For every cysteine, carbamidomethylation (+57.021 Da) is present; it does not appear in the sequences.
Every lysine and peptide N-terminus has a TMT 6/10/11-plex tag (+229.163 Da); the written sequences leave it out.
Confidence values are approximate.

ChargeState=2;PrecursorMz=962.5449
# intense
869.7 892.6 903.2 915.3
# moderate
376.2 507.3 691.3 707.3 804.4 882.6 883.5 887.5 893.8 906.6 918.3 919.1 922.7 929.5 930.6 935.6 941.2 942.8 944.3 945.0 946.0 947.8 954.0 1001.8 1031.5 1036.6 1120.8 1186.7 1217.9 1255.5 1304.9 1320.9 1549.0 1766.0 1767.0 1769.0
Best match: PNYSLNLWSIMK (99%)
Modifications: only the fixed ones; Molecular formula: C84[13C]8H144N18[15N]2O22S; Calculated monoisotopic mass: 1923.0694 Da; Share of listed intensity explained: 22%
Peak annotations: y1 (376.2), y2 (507.3), b4 (691.3), y4 (707.3), b5 (804.4), b6 (918.3), b7 (1031.5), y7 (1120.8), b8 (1217.9), y9 (1320.9), b11 (1549.0)

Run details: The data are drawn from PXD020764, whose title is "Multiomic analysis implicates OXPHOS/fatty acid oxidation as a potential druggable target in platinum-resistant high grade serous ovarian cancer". The biological source of the sample is Homo sapiens. Conditions of this sample: material: cells; health: high grade serous ovarian cancer; extract: acetyl-lysine peptide enrichment (acetylome); multiplexed conditions: cell line pairs (platinum-sensitive and resistant), carboplatin 8 h, 24 h or vehicle, plus bridge channel. The protease here was trypsin. Instrument and fragmentation method: Orbitrap Fusion, CID. MS2 resolution: low (0.5 m/z tolerance).